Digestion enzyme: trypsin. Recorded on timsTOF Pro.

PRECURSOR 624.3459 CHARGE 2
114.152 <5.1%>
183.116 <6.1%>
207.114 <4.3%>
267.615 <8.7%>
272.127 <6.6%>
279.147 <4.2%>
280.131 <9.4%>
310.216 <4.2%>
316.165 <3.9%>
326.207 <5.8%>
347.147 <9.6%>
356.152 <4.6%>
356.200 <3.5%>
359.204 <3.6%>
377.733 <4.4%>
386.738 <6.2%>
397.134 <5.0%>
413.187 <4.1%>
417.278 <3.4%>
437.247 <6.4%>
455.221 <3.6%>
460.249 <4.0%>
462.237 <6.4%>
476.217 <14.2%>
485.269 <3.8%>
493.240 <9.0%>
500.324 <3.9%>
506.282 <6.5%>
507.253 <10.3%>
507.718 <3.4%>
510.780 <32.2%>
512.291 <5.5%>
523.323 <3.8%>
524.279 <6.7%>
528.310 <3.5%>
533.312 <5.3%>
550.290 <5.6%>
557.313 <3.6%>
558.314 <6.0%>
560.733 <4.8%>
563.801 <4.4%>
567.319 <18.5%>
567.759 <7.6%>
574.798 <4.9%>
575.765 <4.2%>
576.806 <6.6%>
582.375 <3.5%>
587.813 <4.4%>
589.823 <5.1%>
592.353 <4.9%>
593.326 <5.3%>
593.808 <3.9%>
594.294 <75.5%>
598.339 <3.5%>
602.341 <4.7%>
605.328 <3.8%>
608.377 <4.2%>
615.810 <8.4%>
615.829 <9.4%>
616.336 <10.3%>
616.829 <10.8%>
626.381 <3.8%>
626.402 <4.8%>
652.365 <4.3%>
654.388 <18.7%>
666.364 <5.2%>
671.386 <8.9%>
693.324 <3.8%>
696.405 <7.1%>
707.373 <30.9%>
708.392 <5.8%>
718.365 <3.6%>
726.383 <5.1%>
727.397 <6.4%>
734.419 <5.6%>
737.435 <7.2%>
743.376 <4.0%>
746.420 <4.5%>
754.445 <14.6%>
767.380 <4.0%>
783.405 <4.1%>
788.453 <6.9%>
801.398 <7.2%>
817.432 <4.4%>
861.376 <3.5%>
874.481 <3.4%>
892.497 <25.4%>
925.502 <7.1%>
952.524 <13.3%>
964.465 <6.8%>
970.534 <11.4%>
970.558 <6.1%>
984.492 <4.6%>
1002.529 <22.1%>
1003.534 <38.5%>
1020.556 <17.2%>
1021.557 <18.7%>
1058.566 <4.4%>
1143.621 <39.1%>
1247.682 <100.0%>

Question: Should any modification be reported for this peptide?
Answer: Yes. Modification entry: carbamidomethylation on K4.

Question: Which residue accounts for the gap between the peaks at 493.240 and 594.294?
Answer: The distance between the peaks is 101.054, which fits the residue mass of threonine (T), 101.048.

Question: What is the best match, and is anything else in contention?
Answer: NIQK(+57.02)ITQSMK
Chance of being right: 0.90
Competing matches: none

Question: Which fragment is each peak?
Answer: 476.22 y4-NH3, 493.24 y4, 510.78 y8++, 524.28 b4-NH3, 558.31 y9-H2O++, 567.32 y9++, 594.29 y5, 615.83 precursor-NH3++, 616.34 precursor-NH3++ isotope, 626.40 a5, 654.39 b5, 707.37 y6, 737.44 b6-H2O, 874.48 y7-H2O, 892.50 y7, 952.52 b8-H2O, 970.53 b8, 1002.53 y8-H2O, 1003.53 y8-NH3, 1020.56 y8, 1021.56 y8 isotope, 1247.68 precursor